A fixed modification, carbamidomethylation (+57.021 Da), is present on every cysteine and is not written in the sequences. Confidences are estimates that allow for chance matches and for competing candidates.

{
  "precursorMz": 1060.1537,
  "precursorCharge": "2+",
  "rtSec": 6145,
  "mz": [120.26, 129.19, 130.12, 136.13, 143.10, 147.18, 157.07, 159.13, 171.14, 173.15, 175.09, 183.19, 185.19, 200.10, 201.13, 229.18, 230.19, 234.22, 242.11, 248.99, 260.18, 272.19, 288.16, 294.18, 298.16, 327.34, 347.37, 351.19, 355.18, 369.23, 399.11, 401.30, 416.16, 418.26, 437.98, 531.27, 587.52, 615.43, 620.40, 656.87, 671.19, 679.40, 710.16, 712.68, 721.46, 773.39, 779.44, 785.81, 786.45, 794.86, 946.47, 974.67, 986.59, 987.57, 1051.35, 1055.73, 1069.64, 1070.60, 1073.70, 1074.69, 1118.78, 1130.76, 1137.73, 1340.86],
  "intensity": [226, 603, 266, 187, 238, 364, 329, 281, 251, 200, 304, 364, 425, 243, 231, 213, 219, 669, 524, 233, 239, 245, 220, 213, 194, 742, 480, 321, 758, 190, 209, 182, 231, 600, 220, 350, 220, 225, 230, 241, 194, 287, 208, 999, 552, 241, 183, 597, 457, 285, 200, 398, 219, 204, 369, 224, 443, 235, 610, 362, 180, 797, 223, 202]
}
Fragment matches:
imm(F): 120.26
y_1-H2O: 129.19
y_1: 147.18
a_2: 157.07
b_2: 185.19
y_2: 234.22
b_3: 242.11
y_3: 347.37
b_4: 355.18
y_4-NH3: 401.30
y_4: 418.26
y_5: 531.27
b_14++: 671.19
b_7: 679.40
y_7: 779.44
b_10: 974.67
precursor-H2O++: 1051.35
b_11-H2O: 1055.73
b_11: 1073.70
b_11 M+1: 1074.69
b_12: 1130.76
b_14: 1340.86
Interpretation: ALGIPARPVVVGPITFLALSK - 99%
Calculated mass: 2118.2929 Da
Bond coverage: 13 of 20
Protein: 5-methyltetrahydropteroyltriglutamate--homocysteine methyltransferase (metE, A0R6Q9)
Protein's organism: Mycolicibacterium smegmatis
Observed mass: 2118.293 Da

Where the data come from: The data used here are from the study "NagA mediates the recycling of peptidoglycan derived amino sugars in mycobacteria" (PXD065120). Taxon: Mycolicibacterium smegmatis. Experimental condition: material: whole cells; medium: Middlebrook 7H9; time: mid-exponential phase (OD600 0.8); genotype: nagA deletion mutant. The proteins had been digested by trypsin. MS instrument: Orbitrap Fusion. MS2 resolution: low (0.5 m/z tolerance).